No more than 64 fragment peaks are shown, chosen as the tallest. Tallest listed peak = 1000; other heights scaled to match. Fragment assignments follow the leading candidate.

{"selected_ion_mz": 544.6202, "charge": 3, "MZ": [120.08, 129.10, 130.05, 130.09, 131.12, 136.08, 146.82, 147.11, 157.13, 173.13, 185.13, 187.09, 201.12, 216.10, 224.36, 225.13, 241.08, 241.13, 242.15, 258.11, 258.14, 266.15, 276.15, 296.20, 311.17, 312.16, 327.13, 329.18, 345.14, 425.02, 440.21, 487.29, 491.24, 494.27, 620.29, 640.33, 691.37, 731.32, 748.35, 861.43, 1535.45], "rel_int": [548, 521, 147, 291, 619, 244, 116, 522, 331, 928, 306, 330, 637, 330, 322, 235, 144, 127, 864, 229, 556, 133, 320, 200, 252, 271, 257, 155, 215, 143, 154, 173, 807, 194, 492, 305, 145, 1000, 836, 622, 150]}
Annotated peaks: 129.10 is y1-18; 130.09 is y1-17; 147.11 is y1; 173.13 is int. SL-28; 201.12 is int. SL; 216.10 is int. QS; 225.13 is b2-17; 242.15 is b2; 258.11 is int. QE; 258.14 is y2-18; 276.15 is y2; 311.17 is b3-18; 312.16 is b3-17; 327.13 is int. QES-18; 329.18 is b3; 345.14 is int. QES; 491.24 is y4; 620.29 is y5; 640.33 is b6-18; 731.32 is y6-17; 748.35 is y6; 861.43 is y7
Best match: IQSLESLLQESQEK
How sure: confident, 99%
PTMs: none
Elemental formula: C69H118N18O27
Precursor error: -1.6 ppm
From protein: Kinesin-like protein (SMACR_04781, A0A8S9A8R2)
Position in protein: 826-839
Organism: Sordaria macrospora
Observed mass: 1630.839 Da
Order not fixed by the main ion series: I1-Q2, L4-L7, S11-Q12

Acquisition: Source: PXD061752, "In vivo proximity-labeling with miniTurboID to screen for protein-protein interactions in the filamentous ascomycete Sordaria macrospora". Taxon: Sordaria macrospora. Mycelium grown 3 days in BMM, biotin pulse; lysis, Strep-Tactin affinity capture of biotinylated proteins, SDS-PAGE, in-gel trypsin digestion, C18 StageTips; nanoLC C18 on Q Exactive HF, data-dependent top10 HCD; MaxQuant LFQ. The sample: material: mycelium, biotin affinity-enriched proteins; medium: Biomalt maize medium. Digestion was done with trypsin. MS used: Q Exactive HF. Fragment m/z values are singly charged equivalents where a charge could be assigned, and as recorded otherwise.